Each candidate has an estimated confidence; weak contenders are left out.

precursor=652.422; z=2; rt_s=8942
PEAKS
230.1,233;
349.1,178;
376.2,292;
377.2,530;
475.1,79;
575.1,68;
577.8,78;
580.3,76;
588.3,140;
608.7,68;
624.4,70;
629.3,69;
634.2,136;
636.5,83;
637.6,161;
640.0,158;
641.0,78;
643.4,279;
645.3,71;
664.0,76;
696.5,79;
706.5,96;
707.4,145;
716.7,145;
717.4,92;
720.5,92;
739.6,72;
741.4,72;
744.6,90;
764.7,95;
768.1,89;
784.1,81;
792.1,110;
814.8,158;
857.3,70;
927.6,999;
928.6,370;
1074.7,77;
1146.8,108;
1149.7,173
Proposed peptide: (tmt)-FPLELVK(tmt), probability 99%
Elemental formula: C58[13C]8H108N10[15N]2O14
Calculated mass: 1302.8317 Da
Bond coverage: 4 of 6
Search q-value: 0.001
Protein match: Amphoterin-induced protein 1 (AMIGO1, Q86WK6)
Species: Homo sapiens
Fragment ions: 349.1 -> a1 | 376.2 -> y1 | 377.2 -> b1 | 588.3 -> y3 | 643.4 -> precursor-H2O^2 | 717.4 -> y4 | 927.6 -> y6

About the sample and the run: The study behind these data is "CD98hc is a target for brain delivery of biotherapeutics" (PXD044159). The sample derives from Homo sapiens. Peptides were generated by digestion with trypsin. Instrument and fragmentation method: Orbitrap Fusion, CID. The fragment scans are low resolution (about ±0.5 m/z).